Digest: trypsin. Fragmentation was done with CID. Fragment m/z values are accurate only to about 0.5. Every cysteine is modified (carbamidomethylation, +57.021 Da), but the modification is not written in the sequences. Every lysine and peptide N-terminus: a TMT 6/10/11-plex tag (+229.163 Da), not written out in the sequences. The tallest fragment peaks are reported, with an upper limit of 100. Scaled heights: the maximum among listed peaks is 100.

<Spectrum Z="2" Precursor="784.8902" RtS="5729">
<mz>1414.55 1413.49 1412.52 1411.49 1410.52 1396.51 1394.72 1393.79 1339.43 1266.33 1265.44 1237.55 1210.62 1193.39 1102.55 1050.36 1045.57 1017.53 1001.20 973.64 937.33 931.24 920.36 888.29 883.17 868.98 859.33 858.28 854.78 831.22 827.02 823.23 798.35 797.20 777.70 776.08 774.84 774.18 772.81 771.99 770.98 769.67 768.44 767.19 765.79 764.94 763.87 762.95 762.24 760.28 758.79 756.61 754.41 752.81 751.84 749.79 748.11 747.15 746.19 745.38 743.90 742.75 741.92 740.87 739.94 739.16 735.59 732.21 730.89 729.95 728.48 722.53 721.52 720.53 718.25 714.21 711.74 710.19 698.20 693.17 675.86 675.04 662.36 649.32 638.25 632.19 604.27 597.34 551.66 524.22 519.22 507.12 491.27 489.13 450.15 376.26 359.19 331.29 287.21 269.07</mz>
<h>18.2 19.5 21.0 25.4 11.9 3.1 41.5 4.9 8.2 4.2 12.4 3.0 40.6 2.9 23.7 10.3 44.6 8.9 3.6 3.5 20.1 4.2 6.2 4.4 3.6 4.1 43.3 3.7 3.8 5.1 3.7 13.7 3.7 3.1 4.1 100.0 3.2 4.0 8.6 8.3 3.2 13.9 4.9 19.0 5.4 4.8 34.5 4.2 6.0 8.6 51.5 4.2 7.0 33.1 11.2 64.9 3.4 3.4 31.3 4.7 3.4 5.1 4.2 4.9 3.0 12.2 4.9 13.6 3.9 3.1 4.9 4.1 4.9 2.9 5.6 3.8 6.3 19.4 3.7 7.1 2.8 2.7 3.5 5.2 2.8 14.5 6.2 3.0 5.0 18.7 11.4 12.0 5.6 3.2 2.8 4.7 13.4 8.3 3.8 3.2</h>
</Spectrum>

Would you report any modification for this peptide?
No modification to report.

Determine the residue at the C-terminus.
Arginine, i.e. R.

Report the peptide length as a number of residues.
Length: 10 residues.

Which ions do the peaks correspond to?
524.22: y4; 710.19: y5; 823.23: y6; 937.33: y7; 1050.36: y8; 1210.62: y9; 359.19: b1; 519.22: b2; 632.19: b3; 746.19: b4; 859.33: b5; 1045.57: b6; 1102.55: b7; 1265.44: b8; 1394.72: b9; 450.15: y3-NH3; 507.12: y4-NH3; 693.17: y5-NH3; 920.36: y7-NH3; 1193.39: y9-NH3; 331.29: a1; 491.27: a2; 604.27: a3; 718.25: a4; 1017.53: a6; 776.08: parent-H2O++; 747.15: b4 M+1; 1266.33: b8 M+1

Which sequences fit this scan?
ECLNLWGYER
Confidence: very strong

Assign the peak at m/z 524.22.
m/z 524.22 is labelled y4, which refers to the last 4 residues (GYER), charge 1+.

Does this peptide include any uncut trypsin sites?
Missed cleavages: none.

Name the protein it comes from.
N(6)-adenosine-methyltransferase catalytic subunit METTL3 (Mettl3, Q8C3P7), residues 442 to 451.